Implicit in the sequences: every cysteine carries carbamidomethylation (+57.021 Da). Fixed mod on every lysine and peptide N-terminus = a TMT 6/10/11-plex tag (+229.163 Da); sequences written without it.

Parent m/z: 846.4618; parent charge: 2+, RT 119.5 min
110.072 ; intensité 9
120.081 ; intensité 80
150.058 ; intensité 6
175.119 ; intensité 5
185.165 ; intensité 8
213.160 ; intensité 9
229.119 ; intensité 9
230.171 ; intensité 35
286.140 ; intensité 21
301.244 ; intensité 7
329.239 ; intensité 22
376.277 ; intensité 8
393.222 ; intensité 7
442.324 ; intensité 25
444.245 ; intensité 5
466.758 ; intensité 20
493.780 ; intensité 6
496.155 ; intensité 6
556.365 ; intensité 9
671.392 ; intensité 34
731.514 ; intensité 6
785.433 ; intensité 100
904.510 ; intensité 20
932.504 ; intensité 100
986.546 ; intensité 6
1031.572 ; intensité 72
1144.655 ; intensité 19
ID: VINDNFVIVEGLM (0.99)
Modified residues: only the fixed ones
Chemical formula: C74[13C]4H127N16[15N]O22S
Backbone bonds with an ion: 9 of 12
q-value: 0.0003
Source protein: Glyceraldehyde-3-phosphate dehydrogenase (gapdh, Q5XJ10)
Measured neutral mass: 1690.909 Da
Termini: one end was not made by the enzyme
Order taken from the database: V9-L12
Labelled peaks: 785.43 is b5+; 932.50 is b6+; 120.08 is imm(F); 1031.57 is b7+; 230.17 is tag ion; 671.39 is b4+; 442.32 is b2+; 329.24 is b1+; 286.14 is int. VEG; 904.51 is a6+; 1144.66 is b8+; 229.12 is int. VE; 556.37 is b3+; 213.16 is int. VI; 185.17 is int. VI-CO; 301.24 is a1+; 150.06 is y1+

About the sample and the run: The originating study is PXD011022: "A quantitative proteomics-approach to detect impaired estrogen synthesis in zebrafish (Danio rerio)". The sample was sourced from Danio rerio. Zebrafish were exposed for 21 days to the aromatase inhibitor fadrozole at 0, 0.1, 1 and 10 µg/L in a fish short-term reproduction assay to link aromatase inhibition with reproductive effects. Liver and gonad proteomes of each sex were quantified by TMT-6plex, with the dose groups and replicates pooled into one multiplexed run per tissue. Conditions of this sample: material: liver; time: 21 days exposure. Digested with trypsin. Measurements were performed with Q Exactive as the instrument.